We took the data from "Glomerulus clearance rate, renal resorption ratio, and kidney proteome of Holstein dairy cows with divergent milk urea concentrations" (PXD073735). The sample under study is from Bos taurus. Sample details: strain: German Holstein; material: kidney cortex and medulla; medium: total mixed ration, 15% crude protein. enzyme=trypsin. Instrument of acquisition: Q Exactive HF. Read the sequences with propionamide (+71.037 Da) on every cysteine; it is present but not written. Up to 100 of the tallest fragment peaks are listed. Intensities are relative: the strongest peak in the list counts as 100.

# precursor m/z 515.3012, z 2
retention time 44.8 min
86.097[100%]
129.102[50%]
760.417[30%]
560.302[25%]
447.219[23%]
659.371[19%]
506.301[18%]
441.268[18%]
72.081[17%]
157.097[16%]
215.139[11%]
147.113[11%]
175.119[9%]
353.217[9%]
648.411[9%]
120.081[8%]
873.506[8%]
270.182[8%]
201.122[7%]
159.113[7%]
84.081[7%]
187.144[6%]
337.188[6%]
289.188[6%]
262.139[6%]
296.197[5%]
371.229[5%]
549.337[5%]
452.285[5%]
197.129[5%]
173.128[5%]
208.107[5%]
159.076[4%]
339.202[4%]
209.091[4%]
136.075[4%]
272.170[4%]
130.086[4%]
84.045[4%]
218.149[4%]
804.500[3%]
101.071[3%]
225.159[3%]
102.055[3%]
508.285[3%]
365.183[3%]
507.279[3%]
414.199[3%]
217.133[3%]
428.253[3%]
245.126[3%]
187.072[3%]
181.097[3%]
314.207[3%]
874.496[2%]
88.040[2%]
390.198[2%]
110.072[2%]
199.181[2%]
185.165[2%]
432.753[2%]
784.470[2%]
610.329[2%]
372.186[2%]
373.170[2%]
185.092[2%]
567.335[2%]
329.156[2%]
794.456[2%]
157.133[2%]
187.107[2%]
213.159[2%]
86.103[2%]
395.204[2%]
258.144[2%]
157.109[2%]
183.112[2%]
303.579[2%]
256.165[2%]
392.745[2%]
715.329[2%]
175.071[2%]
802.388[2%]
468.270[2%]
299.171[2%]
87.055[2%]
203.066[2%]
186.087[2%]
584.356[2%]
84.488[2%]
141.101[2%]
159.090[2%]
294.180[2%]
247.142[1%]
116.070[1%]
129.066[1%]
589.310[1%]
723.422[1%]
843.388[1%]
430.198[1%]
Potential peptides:
#1 GVITVLGQDK - high, 99%
Modified residues: none; Formula: C45H80N12O15; Mass error: +1.2 ppm; Explained intensity: 69%; Bonds covered: 8 of 9; Protein: Kynurenine 3-monooxygenase (KMO, A0A3Q1M294); Location: 144-153; Organism: Bos taurus; Precursor neutral mass: 1028.588 Da; Order not fixed by the main ion series: G1-V2
Peaks accounted for:
- imm L/I, 86.097
- a2, 129.102
- y7, 760.417
- y5, 560.302
- y4, 447.219
- y6, 659.371
- parent-H2O²⁺, 506.301
- imm V, 72.081
- b2, 157.097
- internal IT, 215.139
- y1, 147.113
- b4-H2O, 353.217
- y8, 873.506
- b3, 270.182
- internal TV, 201.122
- imm K-NH3, 84.081
- internal IT-CO, 187.144
- y2, 262.139
- internal VIT-H2O, 296.197
- b4, 371.229
- b5-H2O, 452.285
- internal IT-H2O, 197.129
- internal TV-CO, 173.128
- y1-NH3, 130.086
- imm Q-NH3, 84.045
- imm Q, 101.071
- internal LGQD, 414.199
- y8-H2O²⁺, 428.253
- internal VIT, 314.207
- imm D, 88.040
- y3, 390.198
- internal VI-CO, 185.165
- y3-H2O, 372.186
- y3-NH3, 373.170
- internal VI, 213.159
- internal TV-H2O, 183.112
- internal LGQ, 299.171
- internal GQ, 186.087
- y4-NH3, 430.198
Likely also present: QPGVVFIAAK (2+), giving y2 218.149, y3 289.188, y5 549.337, y6 648.411, y8 804.500